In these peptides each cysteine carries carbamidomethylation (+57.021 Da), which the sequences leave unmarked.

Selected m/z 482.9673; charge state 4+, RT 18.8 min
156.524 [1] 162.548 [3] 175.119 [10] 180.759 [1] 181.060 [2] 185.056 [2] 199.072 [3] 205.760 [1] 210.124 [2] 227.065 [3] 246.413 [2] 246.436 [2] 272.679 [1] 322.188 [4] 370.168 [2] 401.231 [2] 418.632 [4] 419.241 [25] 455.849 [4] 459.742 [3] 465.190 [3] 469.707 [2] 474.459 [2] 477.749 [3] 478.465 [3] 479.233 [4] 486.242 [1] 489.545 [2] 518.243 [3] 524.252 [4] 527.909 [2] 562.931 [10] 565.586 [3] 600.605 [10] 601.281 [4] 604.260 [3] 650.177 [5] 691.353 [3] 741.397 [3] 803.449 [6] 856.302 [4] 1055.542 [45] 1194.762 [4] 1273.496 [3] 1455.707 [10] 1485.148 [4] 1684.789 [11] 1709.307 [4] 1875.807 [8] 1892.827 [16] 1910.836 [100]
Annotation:
1055.542 y8
419.241 y3
1684.789 y13
175.119 y1
1455.707 y11
600.605 y14³⁺
803.449 y6
524.252 y12³⁺
856.302 b7-H2O
322.188 y2
478.465 precursor-H2O⁴⁺
227.065 b2-H2O
459.742 y7²⁺
210.124 y3²⁺
401.231 y3-H2O
Plausible peptides:
  EDNDREDHDREVPFR (99%)
Elemental formula: C78H117N27O31; Calculated monoisotopic mass: 1927.8409 Da; Precursor error: -0.4 ppm; Cleavages seen: 10 of 14; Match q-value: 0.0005

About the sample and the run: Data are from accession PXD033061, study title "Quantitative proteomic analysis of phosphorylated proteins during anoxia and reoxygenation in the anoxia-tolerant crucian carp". Origin (species): Carassius carassius. Digestion of the proteins employed trypsin. Source instrument: Q Exactive.